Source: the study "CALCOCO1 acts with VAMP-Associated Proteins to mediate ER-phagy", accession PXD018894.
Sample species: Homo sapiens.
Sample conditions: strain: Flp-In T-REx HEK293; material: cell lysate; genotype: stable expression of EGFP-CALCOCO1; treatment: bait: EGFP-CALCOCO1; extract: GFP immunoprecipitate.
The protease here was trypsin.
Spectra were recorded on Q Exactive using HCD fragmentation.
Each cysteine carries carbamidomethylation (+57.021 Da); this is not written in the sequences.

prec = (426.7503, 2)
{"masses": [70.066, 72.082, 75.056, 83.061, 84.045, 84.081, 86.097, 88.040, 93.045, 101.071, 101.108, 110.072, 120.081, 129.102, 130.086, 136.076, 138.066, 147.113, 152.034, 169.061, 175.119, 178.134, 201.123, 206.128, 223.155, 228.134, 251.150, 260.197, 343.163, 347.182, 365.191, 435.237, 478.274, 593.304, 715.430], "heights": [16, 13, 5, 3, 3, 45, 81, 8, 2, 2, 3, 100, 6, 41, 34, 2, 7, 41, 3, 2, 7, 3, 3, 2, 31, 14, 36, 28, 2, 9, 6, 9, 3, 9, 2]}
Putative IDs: {"HLNLDLK": "secure"}
Modified residues: none
Elemental formula: C38H65N11O11
Theoretical neutral mass: 851.4865 Da
Bond coverage: 6 of 6
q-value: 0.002
Protein: Calcium-binding and coiled-coil domain-containing protein 1 (CALCOCO1, Q9P1Z2)
Position in protein: 295-301
Protein's organism: Homo sapiens
Labelled peaks:
- 147.113: y1 +K
- 260.197: y2 +L
- 715.430: y6
- 251.150: b2 +HL
- 365.191: b3 +N
- 478.274: b4 +L
- 593.304: b5 +D
- 129.102: y1-H2O
- 130.086: y1-NH3
- 347.182: b3-H2O
- 223.155: a2
- 228.134: internal LN
- 343.163: internal NLD
- 84.081: imm. K-NH3
- 86.097: imm. L/I
- 88.040: imm. D
- 101.108: imm. K
- 110.072: imm. H